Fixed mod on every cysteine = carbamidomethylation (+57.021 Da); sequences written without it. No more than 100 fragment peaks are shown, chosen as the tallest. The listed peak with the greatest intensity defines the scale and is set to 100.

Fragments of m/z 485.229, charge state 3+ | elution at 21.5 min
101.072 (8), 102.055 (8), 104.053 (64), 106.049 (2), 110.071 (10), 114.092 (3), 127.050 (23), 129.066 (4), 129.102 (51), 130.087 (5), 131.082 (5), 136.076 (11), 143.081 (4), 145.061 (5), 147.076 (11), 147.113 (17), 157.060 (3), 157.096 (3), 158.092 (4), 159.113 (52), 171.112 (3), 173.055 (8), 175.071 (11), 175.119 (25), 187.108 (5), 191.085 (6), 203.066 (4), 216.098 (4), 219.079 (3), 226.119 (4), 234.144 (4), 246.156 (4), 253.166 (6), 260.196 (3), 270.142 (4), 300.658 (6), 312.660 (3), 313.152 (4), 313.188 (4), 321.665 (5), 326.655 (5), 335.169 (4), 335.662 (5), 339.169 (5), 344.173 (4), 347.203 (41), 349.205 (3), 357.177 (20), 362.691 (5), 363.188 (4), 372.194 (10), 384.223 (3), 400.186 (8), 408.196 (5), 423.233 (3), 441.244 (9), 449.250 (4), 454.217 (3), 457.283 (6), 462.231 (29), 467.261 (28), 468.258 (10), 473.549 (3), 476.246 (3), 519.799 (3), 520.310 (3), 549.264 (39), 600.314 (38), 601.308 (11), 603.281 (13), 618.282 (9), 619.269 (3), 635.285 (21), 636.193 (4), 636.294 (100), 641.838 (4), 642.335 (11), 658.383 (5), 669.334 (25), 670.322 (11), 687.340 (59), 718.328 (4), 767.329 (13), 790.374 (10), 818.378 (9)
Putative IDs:
1. LRSQDSMSSDTAR 99%
Calculated monoisotopic mass: 1452.6627 Da
Bond coverage: 8 of 12
Species: Homo sapiens
Order not shown by the fragments: L1-D5
Fragment annotation:
imm(Q) 101.072
imm(M) 104.053
internal-SS-28 147.076
internal-SS-18 157.060
y1-17 158.092
internal-SS 175.071
y1 175.119
internal-SM-28 191.085
internal-DS 203.066
internal-SQ 216.098
internal-SM 219.079
y2 246.156
b2-17 253.166
b5^2 300.658
b6-18^2 335.169
b6-17^2 335.662
b6^2 344.173
y3 347.203
y4 462.231
b4-17 468.258
y5 549.264
b5 600.314
y6-18 618.282
y6-17 619.269
y6 636.294
b6-18 669.334
b6-17 670.322
b6 687.340
y7 767.329
b7 818.378

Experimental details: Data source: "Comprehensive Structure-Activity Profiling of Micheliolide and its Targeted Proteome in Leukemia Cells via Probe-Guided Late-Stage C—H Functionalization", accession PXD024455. This one is from Homo sapiens. Conditions of this sample: strain: M9-ENL1; material: cell lysate; extract: neutravidin pull-down with biotinylated micheliolide probe. Digestion was done with trypsin. Acquisition: HCD on Q Exactive Plus.